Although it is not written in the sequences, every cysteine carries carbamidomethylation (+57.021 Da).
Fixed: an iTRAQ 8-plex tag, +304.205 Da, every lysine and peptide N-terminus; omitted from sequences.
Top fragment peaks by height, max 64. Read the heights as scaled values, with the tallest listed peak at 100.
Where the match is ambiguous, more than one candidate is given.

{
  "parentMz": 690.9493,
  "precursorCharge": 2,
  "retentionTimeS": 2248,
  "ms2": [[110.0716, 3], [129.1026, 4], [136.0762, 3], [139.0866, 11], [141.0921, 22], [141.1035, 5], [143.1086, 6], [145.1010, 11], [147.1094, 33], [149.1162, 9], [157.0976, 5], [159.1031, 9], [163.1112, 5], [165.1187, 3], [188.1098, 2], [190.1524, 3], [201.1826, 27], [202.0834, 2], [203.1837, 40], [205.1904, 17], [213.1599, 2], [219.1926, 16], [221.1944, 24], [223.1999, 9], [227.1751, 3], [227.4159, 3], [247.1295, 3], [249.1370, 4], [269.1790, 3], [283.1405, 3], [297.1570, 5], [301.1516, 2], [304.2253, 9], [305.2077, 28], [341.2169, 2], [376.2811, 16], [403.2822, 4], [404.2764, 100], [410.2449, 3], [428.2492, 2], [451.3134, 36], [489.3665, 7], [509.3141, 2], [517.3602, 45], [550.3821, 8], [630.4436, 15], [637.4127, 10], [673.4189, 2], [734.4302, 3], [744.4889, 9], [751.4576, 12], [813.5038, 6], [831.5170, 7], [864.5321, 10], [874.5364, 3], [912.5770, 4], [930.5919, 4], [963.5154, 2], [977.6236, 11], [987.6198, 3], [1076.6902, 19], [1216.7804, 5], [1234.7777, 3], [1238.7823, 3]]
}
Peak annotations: 451.3134 [y1 +K], 550.3821 [y2 +V], 637.4127 [y3 +S], 751.4576 [y4 +N], 864.5321 [y5 +I], 977.6236 [y6 +I], 404.2764 [b1 +V], 517.3602 [b2 +I], 630.4436 [b3 +I], 744.4889 [b4 +N], 831.5170 [b5 +S], 930.5919 [b6 +V], 734.4302 [y4-NH3], 813.5038 [b5-H2O], 912.5770 [b6-H2O], 376.2811 [a1], 489.3665 [a2], 227.1751 [II internal], 341.2169 [IIN internal], 428.2492 [IINS internal], 305.2077 [whole tag]
Best hit: VIINSVK (confidence 0.99)
Modifications: only the fixed ones
Chemical formula: C49[13C]14H113N15[15N]2O16
Share of listed intensity explained: 49%
Bonds covered: 6 of 6
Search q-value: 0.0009
Order taken from the database: none

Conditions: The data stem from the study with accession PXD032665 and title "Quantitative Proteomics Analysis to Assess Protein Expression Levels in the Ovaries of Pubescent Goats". In terms of species, the sample is from Capra hircus. Conditions of this sample: strain: Anhui white goat; material: ovary; itraq mix: prepubertal and pubertal ovaries. enzyme=trypsin. The instrument in this experiment was Q Exactive HF.